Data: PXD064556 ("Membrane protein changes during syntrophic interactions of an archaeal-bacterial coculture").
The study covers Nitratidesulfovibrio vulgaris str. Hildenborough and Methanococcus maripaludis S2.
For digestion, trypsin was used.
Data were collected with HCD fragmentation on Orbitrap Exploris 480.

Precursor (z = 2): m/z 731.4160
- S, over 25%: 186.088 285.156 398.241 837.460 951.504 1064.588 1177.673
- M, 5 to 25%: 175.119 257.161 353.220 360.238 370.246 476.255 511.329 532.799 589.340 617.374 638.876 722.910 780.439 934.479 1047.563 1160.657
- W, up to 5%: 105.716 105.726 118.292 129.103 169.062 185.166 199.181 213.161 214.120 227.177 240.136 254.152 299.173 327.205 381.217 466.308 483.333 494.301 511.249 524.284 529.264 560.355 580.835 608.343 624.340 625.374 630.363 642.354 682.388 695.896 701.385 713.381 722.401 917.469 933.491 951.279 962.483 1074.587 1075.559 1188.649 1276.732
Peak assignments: 175.119 is y1 +R | 360.238 is y3 +GK | 560.355 is y5 +SI | 617.374 is y6 +G | 780.439 is y7 +Y | 837.460 is y8 +G | 951.504 is y9 +N | 476.255 is y9^2 | 1064.588 is y10 +I | 532.799 is y10^2 | 1177.673 is y11 +L | 589.340 is y11^2 | 1276.732 is y12 +V | 638.876 is y12^2 | 695.896 is y13^2 +N | 186.088 is b2 +AN | 285.156 is b3 +V | 398.241 is b4 +L | 511.329 is b5 +I | 625.374 is b6 +N | 682.388 is b7 +G | 933.491 is y9-H2O | 934.479 is y9-NH3 | 1047.563 is y10-NH3 | 524.284 is y10-NH3^2 | 630.363 is y12-NH3^2 | 169.062 is b2-NH3 | 381.217 is b4-NH3 | 494.301 is b5-NH3 | 608.343 is b6-NH3 | 257.161 is a3 | 370.246 is a4 | 483.333 is a5 | 185.166 is int. VL-CO | 199.181 is int. LI-CO | 213.161 is int. VL | 214.120 is int. NV | 227.177 is int. LI | 327.205 is int. NVL
Candidate: ANVLINGYGSIGKR
Match probability: 0.99
Modifications: none | Chemical formula: C64H108N20O19 | Theoretical neutral mass: 1460.8100 Da | Precursor mass error: +5.1 ppm | Share of listed intensity explained: 90% | Cleavages seen: 11 of 13 | Precursor neutral mass: 1460.817 Da | Residues the ladder does not order: S10-I11, G12-K13